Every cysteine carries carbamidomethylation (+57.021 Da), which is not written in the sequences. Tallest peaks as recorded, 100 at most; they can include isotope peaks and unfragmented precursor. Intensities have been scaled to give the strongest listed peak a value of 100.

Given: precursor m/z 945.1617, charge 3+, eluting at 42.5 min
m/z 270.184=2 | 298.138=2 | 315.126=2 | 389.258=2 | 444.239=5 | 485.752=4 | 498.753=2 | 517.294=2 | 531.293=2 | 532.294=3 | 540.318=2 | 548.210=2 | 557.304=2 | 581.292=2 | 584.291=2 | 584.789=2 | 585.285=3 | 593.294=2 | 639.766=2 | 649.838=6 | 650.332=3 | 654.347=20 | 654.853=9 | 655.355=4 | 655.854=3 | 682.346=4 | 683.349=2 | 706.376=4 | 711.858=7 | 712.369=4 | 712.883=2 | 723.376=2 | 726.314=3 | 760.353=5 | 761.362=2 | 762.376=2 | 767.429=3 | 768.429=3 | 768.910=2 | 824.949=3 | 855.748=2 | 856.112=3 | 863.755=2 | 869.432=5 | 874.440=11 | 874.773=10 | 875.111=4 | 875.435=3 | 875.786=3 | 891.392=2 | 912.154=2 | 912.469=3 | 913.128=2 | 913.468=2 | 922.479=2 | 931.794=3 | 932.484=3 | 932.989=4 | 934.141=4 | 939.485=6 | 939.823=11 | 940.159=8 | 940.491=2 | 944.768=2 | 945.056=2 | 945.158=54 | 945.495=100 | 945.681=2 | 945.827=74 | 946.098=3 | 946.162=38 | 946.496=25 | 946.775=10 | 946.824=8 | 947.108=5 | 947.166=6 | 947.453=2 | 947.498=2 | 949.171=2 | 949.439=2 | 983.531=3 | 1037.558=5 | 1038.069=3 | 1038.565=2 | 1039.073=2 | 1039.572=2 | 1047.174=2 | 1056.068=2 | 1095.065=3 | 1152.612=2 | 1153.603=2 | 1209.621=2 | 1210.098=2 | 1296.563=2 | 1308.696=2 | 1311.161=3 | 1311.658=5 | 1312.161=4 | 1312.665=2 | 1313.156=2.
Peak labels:
y4 444.239
y5 581.292
y6 682.346
y9 983.531
y12²⁺ 654.347
y13²⁺ 711.858
y15²⁺ 824.949
y17²⁺ 932.484
y19²⁺ 1037.558
y20²⁺ 1095.065
y24²⁺ 1311.161
y24³⁺ 874.440
b3 270.184
b5 531.293
b7 760.353
parent-NH3³⁺ 939.485
parent³⁺ 945.158
int(PAE) 298.138
y12²⁺ 13C 654.853
y12²⁺ 13C2 655.355
y12²⁺ 13C3 655.854
y6 13C 683.349
b7 13C 761.362
y24³⁺ 13C 874.773
y24³⁺ 13C2 875.111
y17²⁺ 13C 932.989
parent-NH3³⁺ 13C 939.823
parent-NH3³⁺ 13C2 940.159
parent-NH3³⁺ 13C3 940.491
parent³⁺ 13C 945.495
parent³⁺ 13C2 945.827
parent³⁺ 13C3 946.162
y19²⁺ 13C 1038.069
y19²⁺ 13C2 1038.565
y19²⁺ 13C3 1039.073
y24²⁺ 13C 1311.658
y24²⁺ 13C2 1312.161
y24²⁺ 13C3 1312.665
Assignment: VIGFNNDPISQIIDPNLSTITHPAEK 0.99
Modified residues: none | Chemical formula: C126H201N33O41 | Mass error: -0.9 ppm | Backbone bonds with an ion: 13 of 25 | Neutral mass: 2832.463 Da

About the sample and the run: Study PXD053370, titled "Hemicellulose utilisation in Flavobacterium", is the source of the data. The sample material stems from Flavobacterium sp. F52. Conditions of this sample: strain: DSM2064 (UW101); material: whole cells; medium: minimal A medium with xyloglucan. The protein sample was treated with trypsin for digestion. For these measurements the instrument was Orbitrap Fusion.